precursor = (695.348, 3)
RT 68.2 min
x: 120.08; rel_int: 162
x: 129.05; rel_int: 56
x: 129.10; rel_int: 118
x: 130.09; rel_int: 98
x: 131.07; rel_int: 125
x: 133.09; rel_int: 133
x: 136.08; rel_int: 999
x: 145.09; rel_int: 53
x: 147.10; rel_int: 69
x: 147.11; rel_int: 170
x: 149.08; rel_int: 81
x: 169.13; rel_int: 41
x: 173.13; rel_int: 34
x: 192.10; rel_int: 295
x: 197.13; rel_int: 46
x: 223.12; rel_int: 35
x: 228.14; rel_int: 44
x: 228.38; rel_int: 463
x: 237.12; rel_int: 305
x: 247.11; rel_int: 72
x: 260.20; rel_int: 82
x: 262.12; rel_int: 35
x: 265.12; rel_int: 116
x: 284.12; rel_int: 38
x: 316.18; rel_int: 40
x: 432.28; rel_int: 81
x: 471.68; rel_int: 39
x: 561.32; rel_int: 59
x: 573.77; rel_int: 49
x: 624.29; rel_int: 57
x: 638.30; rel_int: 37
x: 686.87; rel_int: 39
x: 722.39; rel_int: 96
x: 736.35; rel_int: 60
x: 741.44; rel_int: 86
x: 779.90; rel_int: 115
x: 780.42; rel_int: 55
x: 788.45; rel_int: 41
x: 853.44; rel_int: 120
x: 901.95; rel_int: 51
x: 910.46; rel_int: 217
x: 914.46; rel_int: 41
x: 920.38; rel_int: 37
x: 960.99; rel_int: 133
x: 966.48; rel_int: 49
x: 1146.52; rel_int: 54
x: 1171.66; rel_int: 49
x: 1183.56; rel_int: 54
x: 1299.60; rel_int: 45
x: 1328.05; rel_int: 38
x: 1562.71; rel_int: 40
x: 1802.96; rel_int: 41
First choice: YTNFDAERDALNIETAIK (confidence 0.99)
PTMs: none | Molecular formula: C91H142N24O32 | Theoretical neutral mass: 2083.0222 Da | Bonds covered: 11 of 17 | Observed mass: 2083.022 Da
Fragment annotation:
m/z 147.11: y1
m/z 260.20: y2
m/z 432.28: y4
m/z 561.32: y5
m/z 788.45: y7
m/z 686.87: y12^2
m/z 722.39: y13^2
m/z 779.90: y14^2
m/z 853.44: y15^2
m/z 910.46: y16^2
m/z 960.99: y17^2
m/z 265.12: b2
m/z 129.10: y1-H2O
m/z 130.09: y1-NH3
m/z 901.95: y16-NH3^2
m/z 247.11: b2-H2O
m/z 237.12: a2
m/z 228.14: int(LN)
m/z 262.12: int(NF)
m/z 120.08: F immonium
m/z 136.08: Y immonium

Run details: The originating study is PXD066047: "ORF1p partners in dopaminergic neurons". The study's record names Homo sapiens and Mus musculus. Recorded for this sample: material: differentiated dopaminergic neurons. Proteins were cut into peptides with trypsin. Fragmentation was carried out by HCD, with Orbitrap Exploris 480 as the instrument.